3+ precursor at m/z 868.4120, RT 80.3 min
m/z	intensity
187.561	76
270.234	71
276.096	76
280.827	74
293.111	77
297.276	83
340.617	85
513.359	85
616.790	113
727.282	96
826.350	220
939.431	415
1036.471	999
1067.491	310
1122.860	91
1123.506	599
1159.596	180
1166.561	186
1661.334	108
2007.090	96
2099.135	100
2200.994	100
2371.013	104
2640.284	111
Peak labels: 1036.471 [y9+], 1123.506 [y10+], 727.282 [b6+], 826.350 [b7+], 939.431 [b8+], 1067.491 [b9+], 1166.561 [b10+]
Potential peptides: {"[+42.0106]-MNSNTHVIQVTNVSPSTTSEQMR": 0.90}
Mods: acetylation on the N-terminus
Molecular formula: C105H175N33O40S2
Explained intensity: 63%
Bonds covered: 7 of 22
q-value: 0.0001
Measured neutral mass: 2602.214 Da

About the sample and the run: The analysed material came from Dicentrarchus labrax. Conditions of this sample: material: liver; time: 85 days of feeding. The enzyme used for digestion was trypsin. Analysis was carried out on Q Exactive.